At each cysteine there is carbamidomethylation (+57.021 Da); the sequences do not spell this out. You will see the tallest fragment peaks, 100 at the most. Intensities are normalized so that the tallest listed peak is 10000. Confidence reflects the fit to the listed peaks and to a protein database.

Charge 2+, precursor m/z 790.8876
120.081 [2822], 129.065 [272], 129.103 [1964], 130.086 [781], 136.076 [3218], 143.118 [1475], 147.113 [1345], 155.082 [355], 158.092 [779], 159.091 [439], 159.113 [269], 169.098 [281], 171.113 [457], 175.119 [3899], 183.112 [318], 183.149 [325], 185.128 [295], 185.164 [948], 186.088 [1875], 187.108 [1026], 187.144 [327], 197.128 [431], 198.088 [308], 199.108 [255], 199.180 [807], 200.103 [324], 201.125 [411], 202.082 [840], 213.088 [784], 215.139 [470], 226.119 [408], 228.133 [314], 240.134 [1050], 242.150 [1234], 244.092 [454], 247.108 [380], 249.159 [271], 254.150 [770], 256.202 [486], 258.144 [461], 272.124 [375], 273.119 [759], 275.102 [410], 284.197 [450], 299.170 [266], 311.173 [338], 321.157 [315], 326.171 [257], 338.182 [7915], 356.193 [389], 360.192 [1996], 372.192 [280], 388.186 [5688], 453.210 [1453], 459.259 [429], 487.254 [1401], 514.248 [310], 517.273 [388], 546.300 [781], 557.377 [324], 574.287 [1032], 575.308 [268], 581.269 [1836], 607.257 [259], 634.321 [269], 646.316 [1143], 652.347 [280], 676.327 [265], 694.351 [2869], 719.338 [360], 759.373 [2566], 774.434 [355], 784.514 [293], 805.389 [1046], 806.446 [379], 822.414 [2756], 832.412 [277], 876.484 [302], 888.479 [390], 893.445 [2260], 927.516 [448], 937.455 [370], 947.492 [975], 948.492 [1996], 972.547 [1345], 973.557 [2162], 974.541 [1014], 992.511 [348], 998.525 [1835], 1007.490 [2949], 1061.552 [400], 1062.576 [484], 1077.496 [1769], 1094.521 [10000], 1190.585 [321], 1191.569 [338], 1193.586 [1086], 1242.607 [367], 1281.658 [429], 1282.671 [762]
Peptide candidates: {"[Gln->pyro-Glu]-QYLVSNAQLQDYR": "99%"}
Molecular formula: C70H105N19O23 | Calculated mass: 1579.7631 Da | Backbone bonds with an ion: 11 of 12 | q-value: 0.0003 | Measured neutral mass: 1579.761 Da
Marked peaks: imm. Y = 136.08, y1-NH3 = 158.09, internal VS-CO = 159.11, internal VS-H2O = 169.10, y1 = 175.12, internal NA = 186.09, internal VS = 187.11, internal AQ = 200.10, internal SN = 202.08, internal QL = 242.15, internal QD = 244.09, a2 = 247.11, internal SNA = 273.12, b2 = 275.10, y2-NH3 = 321.16, y2 = 338.18, a3 = 360.19, b3 = 388.19, y3 = 453.21, a4 = 459.26, b4 = 487.25, b5 = 574.29, y4 = 581.27, y5 = 694.35, b7 = 759.37, y6-NH3 = 805.39, y6 = 822.41, y7 = 893.45, y8 = 1007.49, y9-NH3 = 1077.50, y9 = 1094.52, y10 = 1193.59

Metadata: The digesting enzyme was trypsin. The fragmentation method was HCD, and the measurements were made on Q Exactive Plus.